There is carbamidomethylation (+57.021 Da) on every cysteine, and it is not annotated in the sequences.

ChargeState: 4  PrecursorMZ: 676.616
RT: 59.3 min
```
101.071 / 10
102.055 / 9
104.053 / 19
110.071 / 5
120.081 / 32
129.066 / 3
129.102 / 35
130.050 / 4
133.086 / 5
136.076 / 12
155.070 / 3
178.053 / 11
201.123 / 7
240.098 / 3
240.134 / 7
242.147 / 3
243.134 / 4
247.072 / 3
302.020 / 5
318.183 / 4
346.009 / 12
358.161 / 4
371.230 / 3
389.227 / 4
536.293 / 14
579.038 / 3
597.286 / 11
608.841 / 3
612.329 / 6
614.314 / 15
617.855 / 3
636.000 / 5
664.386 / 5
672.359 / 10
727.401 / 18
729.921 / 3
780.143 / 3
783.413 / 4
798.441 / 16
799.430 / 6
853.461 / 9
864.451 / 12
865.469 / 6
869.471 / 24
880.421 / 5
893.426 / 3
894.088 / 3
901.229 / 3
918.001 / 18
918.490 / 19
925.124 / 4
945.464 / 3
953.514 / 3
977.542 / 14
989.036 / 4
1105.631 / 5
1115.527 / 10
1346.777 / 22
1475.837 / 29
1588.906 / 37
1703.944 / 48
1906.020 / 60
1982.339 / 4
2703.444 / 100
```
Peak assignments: y3 +SQR-(amid) (389.227); y4 +F (536.293); y5 +K (664.386); y8 +IAE (977.542); y9 +K (1105.631); y11 +LQ (1346.777); y12 +E (1475.837); y13 +L (1588.906); y14 +D (1703.944); y15++ +M (918.001); y15+++ (612.329); y16 +A (1906.020); y16++ (953.514); y16+++ (636.000); y17++ +A (989.036); b3 +KEL (371.230); b5 +EN (614.314); b6 +L (727.401); b7 +A (798.441); b8 +A (869.471); b10 +MD (1115.527); y10-NH3++ (608.841); b2-H2O (240.134); b5-NH3 (597.286); p-NH3++++ (672.359); p (2703.444); int. LQ (242.147); int. EL (243.134); int. DLE (358.161); Q immonium (101.071); E immonium (102.055); M immonium (104.053); F immonium (120.081)
Peptide call: KELENLAAMDLELQKIAEKFSQR-(amid)
Reliability: 0.99
Not ruled out: none
Formula: C118H199N33O37S
Calculated monoisotopic mass: 2702.4425 Da
Neutral mass: 2702.435 Da

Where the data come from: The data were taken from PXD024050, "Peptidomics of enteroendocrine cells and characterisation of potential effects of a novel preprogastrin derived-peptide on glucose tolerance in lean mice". The sample derives from Mus musculus. Peptides analyzed as is, no protease digest. The data come from Q Exactive.